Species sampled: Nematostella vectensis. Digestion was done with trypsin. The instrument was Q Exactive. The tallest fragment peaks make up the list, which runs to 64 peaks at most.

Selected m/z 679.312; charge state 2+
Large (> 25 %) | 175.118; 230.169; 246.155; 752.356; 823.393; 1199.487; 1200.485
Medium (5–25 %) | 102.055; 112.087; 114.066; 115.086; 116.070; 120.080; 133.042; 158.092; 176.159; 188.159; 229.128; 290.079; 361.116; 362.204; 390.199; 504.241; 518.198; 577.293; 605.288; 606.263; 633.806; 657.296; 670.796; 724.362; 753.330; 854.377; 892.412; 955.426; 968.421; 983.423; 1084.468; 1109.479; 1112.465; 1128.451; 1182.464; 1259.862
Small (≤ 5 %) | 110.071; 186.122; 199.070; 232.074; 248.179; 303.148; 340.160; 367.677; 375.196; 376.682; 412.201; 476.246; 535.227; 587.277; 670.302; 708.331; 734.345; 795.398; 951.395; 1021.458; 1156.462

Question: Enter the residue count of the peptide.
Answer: The peptide is 9 residues long.

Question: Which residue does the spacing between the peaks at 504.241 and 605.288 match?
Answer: Delta = 101.047; match: threonine (T) (residue mass 101.048).

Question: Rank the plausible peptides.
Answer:
1. (tmt)-C(cam)NTFAC(cam)EAR, 0.99

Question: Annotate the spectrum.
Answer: 175.118 y1, 246.155 y2, 375.196 y3, 535.227 y4, 606.263 y5, 753.330 y6, 854.377 y7, 968.421 y8, 390.199 b1, 504.241 b2, 605.288 b3, 752.356 b4, 823.393 b5, 983.423 b6, 1112.465 b7, 158.092 y1-NH3, 229.128 y2-NH3, 518.198 y4-NH3, 951.395 y8-NH3, 587.277 b3-H2O, 734.345 b4-H2O, 362.204 a1, 476.246 a2, 577.293 a3, 724.362 a4, 795.398 a5, 955.426 a6, 1084.468 a7, 670.302 p-H2O++, 670.796 p-NH3++, 232.074 internal AC(cam), 290.079 internal C(cam)E, 361.116 internal AC(cam)E, 102.055 immonium E, 112.087 immonium R-NH3, 120.080 immonium F, 133.042 immonium C(cam), 230.169 intact tag

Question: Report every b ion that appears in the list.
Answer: b1, b2, b3, b4, b5, b6 and b7.

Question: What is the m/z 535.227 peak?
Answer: The ion y4 accounts for m/z 535.227: the last 4 residues (CEAR), charge 1+.

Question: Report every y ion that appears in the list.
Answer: y1, y2, y3, y4, y5, y6, y7 and y8.